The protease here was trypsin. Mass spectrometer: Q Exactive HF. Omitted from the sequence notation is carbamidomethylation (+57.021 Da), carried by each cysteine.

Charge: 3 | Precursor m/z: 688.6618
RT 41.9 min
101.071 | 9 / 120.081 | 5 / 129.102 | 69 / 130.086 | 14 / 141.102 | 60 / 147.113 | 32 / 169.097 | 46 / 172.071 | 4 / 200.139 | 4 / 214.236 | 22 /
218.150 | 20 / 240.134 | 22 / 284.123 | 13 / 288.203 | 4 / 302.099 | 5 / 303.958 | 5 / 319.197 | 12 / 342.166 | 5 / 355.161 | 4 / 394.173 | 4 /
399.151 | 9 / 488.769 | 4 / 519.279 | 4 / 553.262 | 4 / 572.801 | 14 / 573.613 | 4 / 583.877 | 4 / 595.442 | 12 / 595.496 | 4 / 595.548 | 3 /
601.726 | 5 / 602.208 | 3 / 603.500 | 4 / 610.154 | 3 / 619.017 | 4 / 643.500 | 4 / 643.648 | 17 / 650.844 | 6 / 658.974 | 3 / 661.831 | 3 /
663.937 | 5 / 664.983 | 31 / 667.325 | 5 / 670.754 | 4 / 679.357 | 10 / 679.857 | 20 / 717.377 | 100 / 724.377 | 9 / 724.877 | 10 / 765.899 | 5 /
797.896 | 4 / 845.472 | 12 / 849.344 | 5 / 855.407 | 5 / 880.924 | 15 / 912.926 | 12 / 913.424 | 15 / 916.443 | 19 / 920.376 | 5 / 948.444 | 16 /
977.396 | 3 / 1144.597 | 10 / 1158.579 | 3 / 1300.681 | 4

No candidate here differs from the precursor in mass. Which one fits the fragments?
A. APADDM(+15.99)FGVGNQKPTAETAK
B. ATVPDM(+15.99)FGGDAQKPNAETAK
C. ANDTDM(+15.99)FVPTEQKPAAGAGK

The answer is APADDM(+15.99)FGVGNQKPTAETAK, option A.

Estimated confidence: very high, 99%
Fragment annotation: 717.377 is y(7), 129.102 is y(1)-H2O, 141.102 is a(2), 169.097 is b(2), 147.113 is y(1), 664.983 is y(19)^3+, 240.134 is b(3), 218.150 is y(2), 916.443 is y(18)-CH4SO^2+, 948.444 is y(18)^2+, 880.924 is y(17)-CH4SO^2+, 913.424 is y(17)^2+ 13C, 130.086 is y(1)-NH3, 572.801 is y(11)^2+, 284.123 is internal PAD, 319.197 is y(3), 845.472 is y(8), 912.926 is y(17)^2+, 724.877 is y(14)^2+ 13C, 1144.597 is y(11), 399.151 is internal PADD, 724.377 is y(14)^2+, 101.071 is imm(Q), 650.844 is y(13)^2+, 855.407 is y(16)^2+, 667.325 is precursor-CH4SO^3+, 120.081 is imm(F), 302.099 is internal ADD, 765.899 is y(15)-CH4SO^2+, 920.376 is b(9), 355.161 is b(4), 172.071 is internal GN, 797.896 is y(15)^2+, 1300.681 is y(13), 200.139 is y(2)-H2O, 519.279 is y(5), 977.396 is b(10)